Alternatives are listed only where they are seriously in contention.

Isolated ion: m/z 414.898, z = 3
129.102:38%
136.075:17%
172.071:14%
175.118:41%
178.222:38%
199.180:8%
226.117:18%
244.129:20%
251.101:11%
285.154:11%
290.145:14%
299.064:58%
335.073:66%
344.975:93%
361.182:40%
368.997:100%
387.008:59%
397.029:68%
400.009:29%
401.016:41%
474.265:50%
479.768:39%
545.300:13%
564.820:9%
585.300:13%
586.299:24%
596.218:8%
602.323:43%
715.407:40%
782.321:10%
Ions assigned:
- 172.07: b2
- 175.12: y1
- 285.15: b3
- 290.15: y2
- 361.18: y3
- 474.27: y4
- 479.77: y8(2+)
- 564.82: y10(2+)
- 585.30: y5-NH3
- 602.32: y5
- 715.41: y6
Sequence: NGLDKLQLADR
Certainty: almost certain
Molecular formula: C52H91N17O18 | Explained intensity: 30% | Bonds covered: 9 of 10

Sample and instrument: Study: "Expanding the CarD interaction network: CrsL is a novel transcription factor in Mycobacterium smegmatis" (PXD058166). The sample originates from Mycolicibacterium smegmatis. Sample conditions: material: cells; genotype: wild type (untagged); time: stationary phase (24 h); medium: Middlebrook 7H9 with 0.2% glycerol and 0.05% Tween 80; extract: anti-FLAG immunoprecipitation eluate. Enzyme: trypsin. Mass spectrometer: Orbitrap Fusion Lumos. Fragmentation method: HCD.